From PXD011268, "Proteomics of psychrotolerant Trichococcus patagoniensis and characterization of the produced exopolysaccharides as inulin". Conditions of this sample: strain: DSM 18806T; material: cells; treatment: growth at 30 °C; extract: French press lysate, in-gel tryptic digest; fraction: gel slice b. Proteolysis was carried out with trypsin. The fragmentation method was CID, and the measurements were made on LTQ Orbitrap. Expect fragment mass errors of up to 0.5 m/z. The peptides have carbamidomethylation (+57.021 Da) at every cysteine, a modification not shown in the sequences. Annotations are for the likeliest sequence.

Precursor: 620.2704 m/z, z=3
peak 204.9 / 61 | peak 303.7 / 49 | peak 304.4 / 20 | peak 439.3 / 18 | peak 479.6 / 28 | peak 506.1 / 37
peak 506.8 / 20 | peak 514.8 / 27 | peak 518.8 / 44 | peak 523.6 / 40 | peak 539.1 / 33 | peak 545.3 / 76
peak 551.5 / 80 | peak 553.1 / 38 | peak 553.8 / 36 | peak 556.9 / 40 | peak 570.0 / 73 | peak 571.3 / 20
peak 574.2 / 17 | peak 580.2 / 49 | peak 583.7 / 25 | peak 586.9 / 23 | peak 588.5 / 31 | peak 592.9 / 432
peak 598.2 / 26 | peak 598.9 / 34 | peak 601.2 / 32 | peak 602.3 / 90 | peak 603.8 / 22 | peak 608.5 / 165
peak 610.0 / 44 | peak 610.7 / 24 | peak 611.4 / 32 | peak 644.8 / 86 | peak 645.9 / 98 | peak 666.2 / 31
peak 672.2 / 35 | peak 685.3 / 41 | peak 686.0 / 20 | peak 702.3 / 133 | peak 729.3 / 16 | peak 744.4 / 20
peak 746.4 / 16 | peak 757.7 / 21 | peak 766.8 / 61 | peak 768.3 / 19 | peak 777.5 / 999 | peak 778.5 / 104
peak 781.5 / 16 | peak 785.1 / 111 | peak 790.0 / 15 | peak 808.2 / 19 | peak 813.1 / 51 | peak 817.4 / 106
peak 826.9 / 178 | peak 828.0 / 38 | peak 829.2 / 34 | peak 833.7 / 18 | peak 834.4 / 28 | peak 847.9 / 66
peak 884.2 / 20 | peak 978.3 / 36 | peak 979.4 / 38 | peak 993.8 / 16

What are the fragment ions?
  506.8 y8 2+
  551.5 y4
  571.3 b5
  644.8 y10 2+
  645.9 b11-H2O 2+
  666.2 y5
  702.3 y11 2+
  817.4 y13 2+

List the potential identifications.
QPTEDEM(+15.99)KAM(+15.99)DFAWK
Certainty: 99%

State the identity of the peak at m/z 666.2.
It is y5 at m/z 666.2: the last 5 residues (DFAWK), charge 1+.

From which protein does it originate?
Bifunctional purine biosynthesis protein PurH (purH, A0A2T5III6), residues 393 to 407.

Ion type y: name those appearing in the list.
y4, y5, y8, y10, y11 and y13.